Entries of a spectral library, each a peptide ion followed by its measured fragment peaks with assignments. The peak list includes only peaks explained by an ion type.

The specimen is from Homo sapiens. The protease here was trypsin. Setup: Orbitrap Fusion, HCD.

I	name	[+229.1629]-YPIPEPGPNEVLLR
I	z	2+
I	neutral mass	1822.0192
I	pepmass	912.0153
175.1189 (12) [y1]
183.1493 (8) [internal PI-CO]
199.1077 (4) [internal PE-CO]
211.1443 (3) [internal PI]
227.1020 (4) [internal PE]
230.1701 (61) [cleaved tag]
365.2386 (31) [a1]
393.2332 (67) [b1]
490.2860 (14) [b2]
495.2206 (4) [internal PGPNE]
497.7879 (12) [y9++]
500.3552 (7) [y4]
575.3749 (18) [a3]
594.2880 (3) [internal PGPNEV]
603.3702 (32) [b3]
610.8358 (4) [y11++]
801.4706 (3) [a5]
829.4678 (22) [b5]
897.5106 (4) [y8]
903.0067 (3) [prec-H2O++]
903.5101 (4) [prec-NH3++]
983.5444 (3) [b7]
994.5684 (60) [y9]
1123.6079 (4) [y10]
1203.6399 (3) [y11-NH3]
1204.6447 (4) [y11-NH3 13C]
1220.6628 (69) [y11]
1333.7556 (7) [y12]
1413.7809 (3) [y13-NH3]
1430.8003 (100) [y13]
1535.8345 (3) [b12]
1536.8402 (3) [b12 13C]
END
ID confidence: almost certain, 99%

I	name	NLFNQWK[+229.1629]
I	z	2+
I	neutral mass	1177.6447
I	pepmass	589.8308
101.0710 (4) [imm. Q]
120.0809 (48) [imm. F]
159.0918 (4) [imm. W]
200.1395 (100) [a2]
228.1344 (38) [b2]
230.1703 (24) [cleaved tag]
234.1238 (3) [internal FN-CO]
243.1090 (7) [internal NQ]
262.1186 (10) [internal FN]
357.1917 (5) [b3-H2O]
358.1729 (3) [b3-NH3]
375.2028 (21) [b3]
376.2757 (90) [y1]
390.1770 (5) [internal FNQ]
562.3555 (60) [y2]
673.3910 (10) [y3-NH3]
690.4149 (16) [y3]
787.4337 (5) [y4-NH3]
804.4579 (18) [y4]
951.5242 (5) [y5]
END
ID confidence: almost certain, 98%

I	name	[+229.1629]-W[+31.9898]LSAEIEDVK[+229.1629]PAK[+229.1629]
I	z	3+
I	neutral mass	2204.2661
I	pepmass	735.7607
230.1700 (100) [cleaved tag]
376.2755 (37) [y1]
448.2392 (46) [b1]
451.3166 (15) [y4++]
500.8495 (82) [y5++]
544.3657 (62) [y3]
558.3646 (15) [y6++]
561.3228 (17) [b2]
648.3547 (8) [b3]
679.4276 (10) [y8++]
719.3905 (10) [b4]
729.7534 (15) [prec-H2O+++]
743.9481 (11) [y9++]
822.9755 (22) [y11++]
831.4608 (46) [b10++]
848.4342 (17) [b5]
879.5244 (40) [y12++]
901.6243 (9) [y4]
961.5193 (16) [b6]
1205.5917 (35) [b8]
1304.6486 (8) [b9]
END
ID confidence: highly likely, 90%

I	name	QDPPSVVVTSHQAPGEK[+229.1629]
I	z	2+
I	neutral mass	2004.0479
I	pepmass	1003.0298
230.1700 (5) [cleaved tag]
244.0926 (5) [b2]
264.1340 (3) [internal PPS-H2O]
282.1445 (6) [internal PPS]
324.1189 (5) [b3-NH3]
341.1454 (3) [b3]
376.2751 (9) [y1]
381.2129 (8) [internal PPSV]
480.2816 (12) [internal PPSVV]
508.2025 (3) [b5-NH3]
562.3372 (2) [y3]
579.3509 (8) [internal PPSVVV]
606.2896 (2) [b6-H2O]
607.2740 (3) [b6-NH3]
624.3010 (5) [b6]
641.8486 (2) [y10++]
659.3928 (64) [y4]
691.3841 (4) [y11++]
706.3412 (3) [b7-NH3]
723.3688 (7) [b7]
730.4304 (32) [y5]
784.4362 (3) [y13++]
822.4334 (3) [b8]
832.9610 (9) [y14++]
840.4739 (2) [y6-H2O]
841.4634 (7) [y6-NH3]
858.4893 (16) [y6]
872.4818 (6) [y15-H2O++]
881.4888 (100) [y15++]
994.0269 (8) [prec-H2O++]
994.5219 (18) [prec-NH3++]
995.5467 (15) [y7]
1082.5786 (17) [y8]
1147.5754 (3) [b11]
1165.6154 (2) [y9-H2O]
1183.6267 (28) [y9]
1282.6948 (21) [y10]
1329.6418 (3) [b13-NH3]
1381.7643 (15) [y11]
1480.8292 (3) [y12]
1567.8745 (4) [y13]
1664.9102 (6) [y14]
END
ID confidence: almost certain, 99%

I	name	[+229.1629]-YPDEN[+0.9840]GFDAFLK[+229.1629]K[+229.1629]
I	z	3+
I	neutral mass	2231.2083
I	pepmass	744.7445
120.0808 (11) [imm. F]
136.0754 (5) [imm. Y]
213.0868 (5) [internal PD]
230.1702 (91) [cleaved tag]
365.2386 (39) [a1]
376.2755 (32) [y1]
393.2335 (83) [b1]
423.8126 (6) [y3++]
497.3467 (7) [y4++]
532.8657 (82) [y5++]
590.3799 (6) [y6++]
605.3142 (36) [b3]
692.4250 (93) [y8++]
733.5330 (12) [y2]
734.3591 (15) [b4]
738.7407 (8) [prec-H2O+++]
749.9363 (16) [y9++]
814.4589 (27) [y10++]
846.6176 (14) [y3]
849.3836 (60) [b5]
871.9742 (8) [y11++]
906.4063 (9) [b6]
911.4932 (6) [y12-H2O++]
920.4995 (100) [y12++]
928.9772 (8) [b12++]
993.6861 (9) [y4]
1064.7245 (8) [y5]
1168.5004 (29) [b8]
1179.7494 (5) [y6]
1239.5315 (6) [b9]
END
ID confidence: almost certain, 99%

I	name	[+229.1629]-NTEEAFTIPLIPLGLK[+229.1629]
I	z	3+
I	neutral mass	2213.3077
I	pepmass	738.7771
102.0548 (2) [imm. E]
120.0807 (12) [imm. F]
183.1492 (19) [internal IP-CO]
211.1441 (28) [internal IP]
230.1702 (10) [cleaved tag]
268.1652 (3) [internal PLG]
324.2276 (6) [internal IPL]
344.2138 (2) [b1]
376.2755 (17) [y1]
378.7626 (13) [y5++]
489.3585 (5) [y2]
546.3811 (23) [y3]
574.3029 (5) [b3]
659.4664 (7) [y4]
703.3461 (15) [b4]
756.5184 (100) [y5]
774.3840 (26) [b5]
869.6014 (5) [y6]
893.4548 (2) [a6]
921.4517 (17) [b6]
994.5074 (2) [a7]
1004.4890 (33) [b7-H2O]
1022.4985 (27) [b7]
1079.7382 (19) [y8]
1107.5869 (2) [a8]
1108.5889 (2) [a8 13C]
1117.5737 (17) [b8-H2O]
1135.5845 (22) [b8]
1345.7170 (5) [b10]
1458.8060 (2) [b11]
END
ID confidence: almost certain, 99%